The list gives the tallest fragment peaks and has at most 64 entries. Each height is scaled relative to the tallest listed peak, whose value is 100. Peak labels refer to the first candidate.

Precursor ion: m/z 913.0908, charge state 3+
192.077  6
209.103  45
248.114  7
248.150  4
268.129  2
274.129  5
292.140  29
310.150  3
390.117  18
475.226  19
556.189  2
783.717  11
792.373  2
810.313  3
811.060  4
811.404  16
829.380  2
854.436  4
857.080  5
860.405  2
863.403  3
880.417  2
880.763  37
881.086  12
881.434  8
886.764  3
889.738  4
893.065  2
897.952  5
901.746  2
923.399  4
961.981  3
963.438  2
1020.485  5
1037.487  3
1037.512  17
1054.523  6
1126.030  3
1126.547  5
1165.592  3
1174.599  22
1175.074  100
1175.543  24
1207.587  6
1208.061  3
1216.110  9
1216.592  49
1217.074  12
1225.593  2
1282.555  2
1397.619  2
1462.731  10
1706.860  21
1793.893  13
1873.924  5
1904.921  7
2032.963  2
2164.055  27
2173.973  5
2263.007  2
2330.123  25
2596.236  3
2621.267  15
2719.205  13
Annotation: y4 at 475.226, y9 at 1037.512, y13 at 1462.731, y15 +PF at 1706.860, y16 +S at 1793.893, y20 at 2164.055, b2 +AH at 209.103, b3 +T[+79.9663] at 390.117, y9-NH3 at 1020.485, y17-NH3 at 1904.921, y22-H2O at 2330.123, b3-H3PO4 at 292.140, b5-H2O at 556.189
Sequence: AHT[+79.9663]PSGGQQSPFPSQLPPRPDANDR
Posterior probability: 80%
Other candidates: AHTPS[+79.9663]GGQQSPFPSQLPPRPDANDR 5%
Positional isomers that this scan does not fully resolve.
Source protein: WW domain-containing protein (SMACR_02378, A0A8S8ZMV2) | Position in protein: 127-151 | Organism: Sordaria macrospora | Precursor neutral mass: 2736.251 Da

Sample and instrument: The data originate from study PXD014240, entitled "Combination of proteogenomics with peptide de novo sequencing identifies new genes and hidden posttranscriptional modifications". The biological source of the sample is Sordaria macrospora. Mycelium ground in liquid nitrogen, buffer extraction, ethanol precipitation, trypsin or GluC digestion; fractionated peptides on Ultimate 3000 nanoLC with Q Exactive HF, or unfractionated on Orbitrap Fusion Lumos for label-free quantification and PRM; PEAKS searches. Conditions of this sample: strain: R19027 (wild type); genotype: wild type; genome: PRJNA391581; material: mycelium; time: 7 days; medium: BMM liquid medium; method: trypsin digestion, pH 8. Protein digestion was performed with trypsin.